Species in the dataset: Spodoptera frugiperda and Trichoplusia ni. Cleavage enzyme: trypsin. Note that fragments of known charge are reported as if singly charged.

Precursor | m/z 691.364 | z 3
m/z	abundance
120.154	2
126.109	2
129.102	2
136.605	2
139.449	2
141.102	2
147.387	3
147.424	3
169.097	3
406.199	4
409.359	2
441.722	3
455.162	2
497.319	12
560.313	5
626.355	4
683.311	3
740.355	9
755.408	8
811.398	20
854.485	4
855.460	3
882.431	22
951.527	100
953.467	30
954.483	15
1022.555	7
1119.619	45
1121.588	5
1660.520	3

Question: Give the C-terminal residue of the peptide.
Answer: That is arginine (R).

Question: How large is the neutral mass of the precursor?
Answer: The value is 2071.070 Da, the product of (m/z − 1.00728) and 3.

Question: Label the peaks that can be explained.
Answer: 169.097 b3-NH3++ | 406.199 b8++ | 441.722 b9++ | 497.319 y4 | 560.313 y10++ | 626.355 y5 | 740.355 b7 | 755.408 y6 | 811.398 b8 | 854.485 y7 | 882.431 b9 | 951.527 y8 | 953.467 b10 | 1022.555 y9 | 1119.619 y10

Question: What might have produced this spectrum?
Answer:
1. KPQADAEAAAPAPVEEPKPR (confidence 99%)